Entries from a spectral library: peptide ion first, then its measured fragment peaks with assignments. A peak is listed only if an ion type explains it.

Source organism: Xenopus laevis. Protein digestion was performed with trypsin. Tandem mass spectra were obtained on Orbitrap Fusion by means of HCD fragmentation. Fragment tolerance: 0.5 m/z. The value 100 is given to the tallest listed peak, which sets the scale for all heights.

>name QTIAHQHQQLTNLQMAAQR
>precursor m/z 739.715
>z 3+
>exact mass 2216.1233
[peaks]
445.29;53 "y4"
472.66;27 "b8(2+)"
536.87;47 "b9(2+)"
576.14;82 "y5"
593.35;38 "b10(2+)"
704.22;100 "y6"
816.32;29 "b7"
817.31;49 "y7"
818.28;31 "y7+i"
902.60;32 "y15(2+)"
931.27;79 "y8"
932.29;30 "y8+i"
1032.41;79 "y9"
1145.51;30 "y10"
1273.48;40 "y11"
Certainty: 0.99

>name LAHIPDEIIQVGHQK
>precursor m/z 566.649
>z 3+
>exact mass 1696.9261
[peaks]
147.10;56 "y1"
157.07;55 "a2"
322.13;86 "b3"
422.08;71 "y11(3+)"
435.17;83 "b4"
436.17;33 "b4+i"
469.14;56 "y4"
632.20;35 "y11(2+)"
696.29;34 "y6"
776.27;90 "b7 or b14(2+)"
792.40;34 "y7-NH3"
793.20;100 "y14(2+)"
809.28;54 "y7"
810.21;32 "y7+i"
889.40;61 "b8"
890.37;42 "b8+i"
Certainty: 0.99

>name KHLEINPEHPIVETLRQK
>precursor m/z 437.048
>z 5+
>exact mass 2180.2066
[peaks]
129.04;90 "y1-H2O"
147.02;49 "y1"
249.07;100 "b2-NH3"
362.12;87 "y9(3+) or b3-NH3"
491.16;46 "b4-NH3"
508.21;32 "b4"
542.36;68 "y9(2+)"
544.32;23 "y4"
610.70;47 "y10(2+)"
628.22;23 "y5-NH3"
645.33;85 "y5"
646.29;31 "y5+i"
774.37;74 "y6"
775.29;37 "y6+i"
873.37;82 "y7"
874.37;22 "y7+i"
1083.54;53 "y9"
Certainty: 0.99

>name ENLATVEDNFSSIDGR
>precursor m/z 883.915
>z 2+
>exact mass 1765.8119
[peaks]
226.02;33 "b2-H2O"
232.10;45 "y2"
244.04;79 "b2"
339.20;35 "b3-H2O"
347.16;22 "y3"
357.14;39 "b3"
547.13;23 "y5"
634.21;24 "y6"
781.33;17 "y7"
895.24;29 "y8"
1010.34;36 "y9"
1011.37;16 "y9+i"
1139.40;100 "y10"
1140.34;44 "y10+i"
1238.40;52 "y11"
1239.38;37 "y11+i"
1339.48;63 "y12"
1340.47;42 "y12+i"
1410.49;32 "y13"
1411.55;26 "y13+i"
Certainty: 0.99